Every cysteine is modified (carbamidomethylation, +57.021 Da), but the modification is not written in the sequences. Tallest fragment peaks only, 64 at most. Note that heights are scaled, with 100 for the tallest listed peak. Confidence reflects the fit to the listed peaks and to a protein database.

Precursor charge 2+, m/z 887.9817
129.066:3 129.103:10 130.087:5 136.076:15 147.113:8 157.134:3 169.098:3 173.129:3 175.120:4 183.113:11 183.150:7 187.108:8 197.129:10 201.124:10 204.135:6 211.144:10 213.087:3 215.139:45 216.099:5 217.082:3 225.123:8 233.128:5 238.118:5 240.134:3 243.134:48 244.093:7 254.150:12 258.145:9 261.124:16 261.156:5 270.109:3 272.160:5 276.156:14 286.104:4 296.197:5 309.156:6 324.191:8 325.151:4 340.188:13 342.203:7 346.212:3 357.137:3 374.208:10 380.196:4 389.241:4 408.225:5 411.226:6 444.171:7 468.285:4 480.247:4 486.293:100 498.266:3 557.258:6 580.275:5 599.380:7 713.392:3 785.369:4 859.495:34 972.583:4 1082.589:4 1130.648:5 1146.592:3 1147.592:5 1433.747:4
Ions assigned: y_1-H2O 129.103, y_1-NH3 130.087, imm Y 136.076, y_1 147.113, internal VS-H2O 169.098, internal IP-CO 183.150, internal VS 187.108, internal IP 211.144, a_2 215.139, internal SE 217.082, b_2-H2O 225.123, internal PY-CO 233.128, b_2 243.134, internal GTI-H2O 254.150, y_2-H2O 258.145, internal PY 261.124, internal GTI 272.160, y_2 276.156, b_3-H2O 324.191, internal PLE 340.188, b_3 342.203, internal IPY 374.208, y_3 389.241, b_4-H2O 411.226, y_4-H2O 468.285, y_4 486.293, y_5 599.380, internal PYIPLE 713.392, b_8-H2O 785.369, y_7 859.495, y_8 972.583, y_10 1130.648, y_13 1433.747
Possible sequences:
#1 ELVSSEGTIPYIPLEK: 0.99
Mods: none; Monoisotopic mass: 1773.9400 Da; Explained intensity: 74%; Bond coverage: 10 of 15; Neutral mass: 1773.949 Da

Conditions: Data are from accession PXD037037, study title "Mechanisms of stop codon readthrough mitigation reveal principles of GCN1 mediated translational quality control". Species listed for the study: Caenorhabditis elegans and Homo sapiens. Peptides were produced with trypsin as the protease. Precursors were fragmented using HCD; instrument: Q Exactive HF.